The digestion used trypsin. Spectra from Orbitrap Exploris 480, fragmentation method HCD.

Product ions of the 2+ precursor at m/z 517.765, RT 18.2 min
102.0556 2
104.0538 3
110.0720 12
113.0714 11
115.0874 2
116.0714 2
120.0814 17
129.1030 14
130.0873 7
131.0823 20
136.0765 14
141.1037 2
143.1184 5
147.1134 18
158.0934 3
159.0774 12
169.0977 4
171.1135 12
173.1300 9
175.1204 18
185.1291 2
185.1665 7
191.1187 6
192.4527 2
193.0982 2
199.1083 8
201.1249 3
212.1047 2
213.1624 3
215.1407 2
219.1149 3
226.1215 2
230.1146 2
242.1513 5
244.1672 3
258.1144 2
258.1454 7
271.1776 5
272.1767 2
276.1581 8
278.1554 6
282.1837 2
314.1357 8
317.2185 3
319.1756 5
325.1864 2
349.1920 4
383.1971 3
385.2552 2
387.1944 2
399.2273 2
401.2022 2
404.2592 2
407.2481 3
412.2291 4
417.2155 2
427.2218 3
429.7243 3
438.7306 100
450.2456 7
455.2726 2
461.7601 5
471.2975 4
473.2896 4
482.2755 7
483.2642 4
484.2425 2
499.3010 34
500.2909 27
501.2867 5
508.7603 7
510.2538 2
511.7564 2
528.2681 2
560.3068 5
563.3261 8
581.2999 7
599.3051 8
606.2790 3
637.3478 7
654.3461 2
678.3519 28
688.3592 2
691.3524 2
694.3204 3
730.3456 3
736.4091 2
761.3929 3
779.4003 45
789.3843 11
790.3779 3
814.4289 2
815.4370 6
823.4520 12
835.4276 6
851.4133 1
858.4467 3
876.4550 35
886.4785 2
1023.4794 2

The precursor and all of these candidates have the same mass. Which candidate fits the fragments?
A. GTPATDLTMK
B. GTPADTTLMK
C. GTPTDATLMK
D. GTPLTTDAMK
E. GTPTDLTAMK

Final answer: E, GTPTDLTAMK.

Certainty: 99%
Identified fragments:
147.1134 y1
278.1554 y2
349.1920 y3
450.2456 y4
563.3261 y5
678.3519 y6
779.4003 y7
876.4550 y8
438.7306 y8 2+
159.0774 b2
129.1030 y1-H2O
130.0873 y1-NH3
761.3929 y7-H2O
858.4467 y8-H2O
429.7243 y8-H2O 2+
131.0823 a2
508.7603 precursor-H2O 2+
171.1135 int. TP-CO
199.1083 int. TP
215.1407 int. LT
314.1357 int. PTD
401.2022 int. DLTA
417.2155 int. LTAM
427.2218 int. PTDL
528.2681 int. PTDLT
599.3051 int. PTDLTA
104.0538 Imm-M
Further peaks fit a co-eluting peptide: IVSVHDLPR, 2+, precursor 518.31. Ions: y1 175.1204, b2 213.1624, y3 385.2552, y5 637.3478, y6 736.4091, y7 823.4520